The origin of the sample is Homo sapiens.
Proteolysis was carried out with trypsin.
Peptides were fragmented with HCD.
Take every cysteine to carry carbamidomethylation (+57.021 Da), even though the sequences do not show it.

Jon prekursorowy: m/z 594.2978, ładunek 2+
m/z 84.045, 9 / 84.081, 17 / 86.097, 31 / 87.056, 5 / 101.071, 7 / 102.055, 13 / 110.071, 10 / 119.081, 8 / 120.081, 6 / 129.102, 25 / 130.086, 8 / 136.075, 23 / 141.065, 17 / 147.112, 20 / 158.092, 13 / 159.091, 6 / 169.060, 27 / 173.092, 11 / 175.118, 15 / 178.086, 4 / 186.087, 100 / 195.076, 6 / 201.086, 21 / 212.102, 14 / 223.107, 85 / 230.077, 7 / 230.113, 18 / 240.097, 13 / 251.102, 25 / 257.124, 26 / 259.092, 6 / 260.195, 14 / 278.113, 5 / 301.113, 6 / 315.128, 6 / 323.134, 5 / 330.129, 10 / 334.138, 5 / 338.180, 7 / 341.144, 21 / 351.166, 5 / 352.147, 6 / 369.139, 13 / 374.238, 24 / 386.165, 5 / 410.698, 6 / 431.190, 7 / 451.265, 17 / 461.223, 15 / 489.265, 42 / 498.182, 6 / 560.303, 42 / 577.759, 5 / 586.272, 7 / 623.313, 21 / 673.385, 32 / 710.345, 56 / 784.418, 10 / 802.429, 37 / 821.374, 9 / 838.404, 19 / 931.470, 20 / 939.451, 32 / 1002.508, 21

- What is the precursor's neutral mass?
  1186.581 Da, where the mass equals 2 times (m/z − 1.00728).

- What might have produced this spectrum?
  ANAEELAN[+0.9840]NLK (fairly confident, 90%) / ANAEELANN[+0.9840]LK (doubtful, 10%)
Localization is not certain.

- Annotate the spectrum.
  immonium E-H2O 84.045
immonium K-NH3 84.081
immonium L/I 86.097
immonium N 87.056
immonium E 102.055
y1-H2O 129.102
y1-NH3 130.086
y1 147.112
a2 158.092
b2-NH3 169.060
int(AE-CO) 173.092
b2 186.087
int(AE) 201.086
int(N[+0.9840]N) 230.077
b3-NH3 240.097
b3 257.124
int(EE) 259.092
y2 260.195
int(AN[+0.9840]N) 301.113
int(NAE) 315.128
int(AEE) 330.129
b4-NH3 369.139
y3 374.238
b4 386.165
y4 489.265
b5-NH3 498.182
y5 560.303
y6 673.385
y7-H2O 784.418
y7 802.429
y8 931.470
y9 1002.508

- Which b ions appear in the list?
  b2, b3 and b4.